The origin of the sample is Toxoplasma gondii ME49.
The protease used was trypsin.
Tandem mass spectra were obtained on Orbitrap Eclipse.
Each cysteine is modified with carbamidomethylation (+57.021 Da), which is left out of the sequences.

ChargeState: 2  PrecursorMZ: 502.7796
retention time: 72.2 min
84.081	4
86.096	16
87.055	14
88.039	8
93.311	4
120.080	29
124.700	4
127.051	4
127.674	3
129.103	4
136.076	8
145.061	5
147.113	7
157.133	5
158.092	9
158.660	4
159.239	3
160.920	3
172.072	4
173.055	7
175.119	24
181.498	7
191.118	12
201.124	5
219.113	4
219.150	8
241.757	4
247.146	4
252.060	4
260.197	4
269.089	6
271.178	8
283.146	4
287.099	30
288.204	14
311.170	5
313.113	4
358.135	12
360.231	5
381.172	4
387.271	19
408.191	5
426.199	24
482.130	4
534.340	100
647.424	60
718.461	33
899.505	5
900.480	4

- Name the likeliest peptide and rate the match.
  DGNALFVIR - near certain, 99%

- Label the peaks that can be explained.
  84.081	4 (n/a)
86.096	16 (L/I immonium)
87.055	14 (N immonium)
88.039	8 (a1)
93.311	4 (n/a)
120.080	29 (F immonium)
124.700	4 (n/a)
127.051	4 (n/a)
127.674	3 (n/a)
129.103	4 (n/a)
136.076	8 (n/a)
145.061	5 (a2)
147.113	7 (n/a)
157.133	5 (n/a)
158.092	9 (y1-NH3)
158.660	4 (n/a)
159.239	3 (n/a)
160.920	3 (n/a)
172.072	4 (int GN)
173.055	7 (b2)
175.119	24 (y1)
181.498	7 (n/a)
191.118	12 (n/a)
201.124	5 (n/a)
219.113	4 (n/a)
219.150	8 (int FV-CO)
241.757	4 (n/a)
247.146	4 (int FV)
252.060	4 (n/a)
260.197	4 (n/a)
269.089	6 (b3-H2O)
271.178	8 (y2-NH3)
283.146	4 (n/a)
287.099	30 (b3)
288.204	14 (y2)
311.170	5 (n/a)
313.113	4 (n/a)
358.135	12 (b4)
360.231	5 (int LFV)
381.172	4 (n/a)
387.271	19 (y3)
408.191	5 (n/a)
426.199	24 (n/a)
482.130	4 (n/a)
534.340	100 (y4)
647.424	60 (y5)
718.461	33 (y6)
899.505	5 (n/a)
900.480	4 (n/a)